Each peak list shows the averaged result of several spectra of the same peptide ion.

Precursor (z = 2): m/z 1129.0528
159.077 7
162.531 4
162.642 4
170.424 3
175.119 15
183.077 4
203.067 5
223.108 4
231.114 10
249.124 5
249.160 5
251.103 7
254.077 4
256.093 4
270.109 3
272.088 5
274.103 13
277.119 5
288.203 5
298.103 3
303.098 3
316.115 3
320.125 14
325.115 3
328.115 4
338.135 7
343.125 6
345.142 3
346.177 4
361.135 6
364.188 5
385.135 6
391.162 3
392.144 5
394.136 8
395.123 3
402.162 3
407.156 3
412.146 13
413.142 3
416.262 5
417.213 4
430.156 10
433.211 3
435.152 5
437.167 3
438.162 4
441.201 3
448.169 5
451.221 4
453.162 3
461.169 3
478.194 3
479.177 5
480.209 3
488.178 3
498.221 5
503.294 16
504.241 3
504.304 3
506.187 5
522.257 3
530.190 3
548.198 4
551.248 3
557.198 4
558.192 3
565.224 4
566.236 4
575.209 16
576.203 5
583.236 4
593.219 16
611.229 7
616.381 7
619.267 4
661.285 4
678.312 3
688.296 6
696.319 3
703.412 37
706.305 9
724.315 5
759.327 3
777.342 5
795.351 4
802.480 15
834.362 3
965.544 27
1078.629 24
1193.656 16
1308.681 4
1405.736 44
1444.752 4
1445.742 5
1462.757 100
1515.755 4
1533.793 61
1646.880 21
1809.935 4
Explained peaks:
175.119  y1 +R
288.203  y2 +I
416.262  y3 +Q
503.294  y4 +S
616.381  y5 +L
703.412  y6 +S
802.480  y7 +V
965.544  y8 +Y
1078.629  y9 +I
1193.656  y10 +D
1308.681  y11 +D
1405.736  y12 +P
1462.757  y13 +G
1533.793  y14 +A
1646.880  y15 +L
1809.935  y16 +Y
159.077  b2 +SA
274.103  b3 +D
361.135  b4 +S
448.169  b5 +S
611.229  b6 +Y
724.315  b7 +L
795.351  b8 +A
1444.752  y13-H2O
1445.742  y13-NH3
256.093  b3-H2O
343.125  b4-H2O
430.156  b5-H2O
593.219  b6-H2O
706.305  b7-H2O
777.342  b8-H2O
834.362  b9-H2O
583.236  a6
696.319  a7
203.067  int DS
223.108  int SY-CO
251.103  int SY
270.109  int GPD
320.125  int SSY-H2O
328.115  int PDD
338.135  int SSY
346.177  int SYL-H2O
364.188  int SYL
385.135  int GPDD
441.201  int PDDI
451.221  int SSYL
453.162  int DSSY
504.304  y4 M+1
Best hit: SADSSYLAGPDDIYVSLSQIR
Confidence: 0.99
Formula: C98H153N25O36
Calculated monoisotopic mass: 2256.0910 Da
Cleavages seen: 19 of 20

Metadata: The biological material was derived from Escherichia coli. Fragment ions were generated by HCD.